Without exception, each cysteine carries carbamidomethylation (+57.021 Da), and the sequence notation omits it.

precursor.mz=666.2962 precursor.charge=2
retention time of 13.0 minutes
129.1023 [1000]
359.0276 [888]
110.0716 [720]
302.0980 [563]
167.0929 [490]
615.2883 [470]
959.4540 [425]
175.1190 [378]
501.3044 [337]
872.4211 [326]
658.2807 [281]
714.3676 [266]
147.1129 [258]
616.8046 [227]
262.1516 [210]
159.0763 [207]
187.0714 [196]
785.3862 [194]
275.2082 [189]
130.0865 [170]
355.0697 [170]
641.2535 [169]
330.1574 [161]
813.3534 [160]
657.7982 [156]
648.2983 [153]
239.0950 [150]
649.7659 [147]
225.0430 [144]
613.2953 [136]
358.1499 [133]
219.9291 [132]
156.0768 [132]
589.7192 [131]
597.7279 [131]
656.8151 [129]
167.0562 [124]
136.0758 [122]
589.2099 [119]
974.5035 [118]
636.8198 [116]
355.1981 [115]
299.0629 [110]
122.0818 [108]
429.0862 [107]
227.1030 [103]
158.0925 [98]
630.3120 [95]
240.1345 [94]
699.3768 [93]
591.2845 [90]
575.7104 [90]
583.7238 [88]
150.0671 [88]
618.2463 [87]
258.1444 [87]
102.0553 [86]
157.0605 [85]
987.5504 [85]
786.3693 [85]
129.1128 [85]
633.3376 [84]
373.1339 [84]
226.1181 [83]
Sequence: ADDASSAVSHESR (near certain, 99%)
Chemical formula: C51H82N18O24
Theoretical neutral mass: 1330.5749 Da
Mass error: +2.2 ppm
Bond coverage: 8 of 12
Measured neutral mass: 1330.578 Da
Residues whose order the peaks leave open: A1-D2, A7-V8, S9-E11
Annotated peaks: 175.1190 (y(1) +R); 262.1516 (y(2) +S); 615.2883 (y(5) +SHE); 785.3862 (y(7) +AV); 872.4211 (y(8) +S); 959.4540 (y(9) +S); 187.0714 (b(2) +AD); 302.0980 (b(3) +D); 373.1339 (b(4) +A); 158.0925 (y(1)-17); 159.0763 (a(2)); 240.1345 (SAV-18 internal); 258.1444 (SAV internal); 102.0553 (imm(E)); 110.0716 (imm(H)); 129.1128 (imm(R))

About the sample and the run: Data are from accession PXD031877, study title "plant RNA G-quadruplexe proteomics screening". The material is from Arabidopsis thaliana. Sample details: material: 7-day-old seedling lysate. The protease used was trypsin. What were the spectra measured on? Q Exactive HF-X.